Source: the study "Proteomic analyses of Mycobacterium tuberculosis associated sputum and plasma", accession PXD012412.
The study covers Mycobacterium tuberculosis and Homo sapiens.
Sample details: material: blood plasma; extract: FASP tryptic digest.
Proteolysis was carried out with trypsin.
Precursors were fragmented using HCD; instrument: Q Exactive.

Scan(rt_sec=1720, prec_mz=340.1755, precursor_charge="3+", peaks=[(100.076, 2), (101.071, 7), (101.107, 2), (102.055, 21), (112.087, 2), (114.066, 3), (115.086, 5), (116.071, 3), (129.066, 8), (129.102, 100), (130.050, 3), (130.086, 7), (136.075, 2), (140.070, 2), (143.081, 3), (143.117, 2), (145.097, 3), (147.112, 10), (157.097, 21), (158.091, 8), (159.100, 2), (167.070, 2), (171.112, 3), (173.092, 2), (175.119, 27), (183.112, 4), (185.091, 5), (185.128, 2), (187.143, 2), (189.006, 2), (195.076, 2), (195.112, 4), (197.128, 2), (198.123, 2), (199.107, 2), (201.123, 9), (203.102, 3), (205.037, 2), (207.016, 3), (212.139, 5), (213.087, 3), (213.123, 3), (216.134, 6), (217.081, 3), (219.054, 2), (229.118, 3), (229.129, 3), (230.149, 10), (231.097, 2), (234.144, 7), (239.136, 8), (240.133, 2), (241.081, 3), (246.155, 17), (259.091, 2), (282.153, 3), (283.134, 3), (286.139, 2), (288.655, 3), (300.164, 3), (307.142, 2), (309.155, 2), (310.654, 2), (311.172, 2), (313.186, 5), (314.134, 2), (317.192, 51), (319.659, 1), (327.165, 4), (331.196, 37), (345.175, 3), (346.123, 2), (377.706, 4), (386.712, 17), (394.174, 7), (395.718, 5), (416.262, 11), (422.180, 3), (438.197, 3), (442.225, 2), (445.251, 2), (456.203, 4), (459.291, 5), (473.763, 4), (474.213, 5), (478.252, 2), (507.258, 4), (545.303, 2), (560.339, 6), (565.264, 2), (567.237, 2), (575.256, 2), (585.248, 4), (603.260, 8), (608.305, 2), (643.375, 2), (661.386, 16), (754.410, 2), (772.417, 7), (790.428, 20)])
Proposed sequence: KSEEEVAAR
Confidence: confident
Mass error: -4.3 ppm; Share of listed intensity explained: 30%; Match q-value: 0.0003; Source protein: Lactotransferrin (LTF, P02788); Residues: 352-360; Organism: Homo sapiens; Precursor neutral mass: 1017.505 Da; Residues whose order the peaks leave open: K1-S2
Interpreted peaks: 175.119 y1 | 246.155 y2 | 317.192 y3 | 159.100 y3++ | 416.262 y4 | 545.303 y5 | 216.134 b2 | 345.175 b3 | 173.092 b3++ | 474.213 b4 | 603.260 b5 | 158.091 y1-NH3 | 229.129 y2-NH3 | 300.164 y3-NH3 | 198.123 b2-H2O | 199.107 b2-NH3 | 327.165 b3-H2O | 456.203 b4-H2O | 585.248 b5-H2O | 101.107 a1 | 346.123 int SEE | 102.055 imm(E) | 112.087 imm(R-NH3)